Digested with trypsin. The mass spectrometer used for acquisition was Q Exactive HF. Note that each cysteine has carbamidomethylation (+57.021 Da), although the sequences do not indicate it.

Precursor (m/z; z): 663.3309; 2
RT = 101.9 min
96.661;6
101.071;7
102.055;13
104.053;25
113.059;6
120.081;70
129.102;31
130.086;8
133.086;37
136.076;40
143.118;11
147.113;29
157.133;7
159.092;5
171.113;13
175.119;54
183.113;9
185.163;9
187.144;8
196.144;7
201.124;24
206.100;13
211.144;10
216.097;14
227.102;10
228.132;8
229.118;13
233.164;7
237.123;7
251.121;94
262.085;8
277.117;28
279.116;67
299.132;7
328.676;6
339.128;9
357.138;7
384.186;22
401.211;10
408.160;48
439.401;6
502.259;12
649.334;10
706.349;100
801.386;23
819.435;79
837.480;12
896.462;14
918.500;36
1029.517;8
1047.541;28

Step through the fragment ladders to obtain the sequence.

The precursor at m/z 663.3309 with charge 2+ has a neutral mass of 1324.647 Da.

From a start of water plus a proton (19.018), the y ions read from the C-terminal end:
y1 175.119: +156.101 = R
y3 401.211: +226.092 = a gap (could be E + P, in either order)
y4 502.259: +101.048 = T
y5 649.334: +147.075 = F
y6 706.349: +57.015 = G
y7 819.435: +113.086 = L/I
y8 918.500: +99.065 = V
y9 1047.541: +129.041 = E
MH+ exceeds the last y ion by 278.11, corresponding to a gap (could be F + M, in either order)

Here is the b series, read from the N-terminus and starting from a proton (1.007):
b2 279.116: +278.109 = a gap (could be D + Y, or F + M, in either order)
b3 408.160: +129.044 = E

Result: [278.109 Da]EVLGFT[226.092 Da]R, incomplete where a mass is shown. Read L as L or I.

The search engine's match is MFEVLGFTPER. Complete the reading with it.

278.109 Da is MF, whose residues add up to 278.109.
226.092 Da is PE, whose residues add up to 226.095.
The whole peptide comes to 1324.649 Da, against 1324.647 measured.

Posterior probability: 99%
Peak identities:
ion	m/z
y6	706.349
a2	251.121
y7	819.435
imm(F)	120.081
b2	279.116
y1	175.119
b3	408.160
y8	918.500
FE internal	277.117
y9	1047.541
imm(M)	104.053
EV-28 internal	201.124
y3-17	384.186
LG internal	171.113
imm(E)	102.055
EV internal	229.118
y4	502.259
LG-28 internal	143.118
PE internal	227.102
y3	401.211
y5	649.334
y9-18	1029.517